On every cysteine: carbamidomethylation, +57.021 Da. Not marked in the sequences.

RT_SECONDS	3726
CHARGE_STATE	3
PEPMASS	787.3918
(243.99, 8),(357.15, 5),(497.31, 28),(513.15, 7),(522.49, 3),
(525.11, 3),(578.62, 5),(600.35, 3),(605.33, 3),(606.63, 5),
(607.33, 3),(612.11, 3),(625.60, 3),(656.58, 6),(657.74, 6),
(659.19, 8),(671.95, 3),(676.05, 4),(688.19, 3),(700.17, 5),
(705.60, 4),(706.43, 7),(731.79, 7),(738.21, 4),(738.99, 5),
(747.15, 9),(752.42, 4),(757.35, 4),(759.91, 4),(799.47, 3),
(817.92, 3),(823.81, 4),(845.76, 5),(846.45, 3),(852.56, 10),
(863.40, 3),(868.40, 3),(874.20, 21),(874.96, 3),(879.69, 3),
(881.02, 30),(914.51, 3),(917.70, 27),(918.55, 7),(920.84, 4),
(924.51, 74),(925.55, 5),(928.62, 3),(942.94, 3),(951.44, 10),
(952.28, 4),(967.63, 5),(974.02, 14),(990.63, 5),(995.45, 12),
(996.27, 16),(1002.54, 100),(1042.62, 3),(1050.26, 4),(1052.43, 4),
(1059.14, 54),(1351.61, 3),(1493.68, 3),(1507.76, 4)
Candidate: no reliable match
Neutral mass: 2359.154 Da

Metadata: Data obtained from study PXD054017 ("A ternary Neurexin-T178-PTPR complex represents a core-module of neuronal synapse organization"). Organisms in this study: Mus musculus and Rattus norvegicus. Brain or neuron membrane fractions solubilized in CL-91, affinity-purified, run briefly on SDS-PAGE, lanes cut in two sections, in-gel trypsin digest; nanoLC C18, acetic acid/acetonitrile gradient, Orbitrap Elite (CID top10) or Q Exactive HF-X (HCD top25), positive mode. The sample: material: brain membrane fraction; treatment: affinity purification with anti-PTPRS; method: Orbitrap Elite, CID top10. The proteins had been digested by trypsin. Fragmented by CID. Low-resolution MS/MS; allow 0.5 m/z on fragment masses.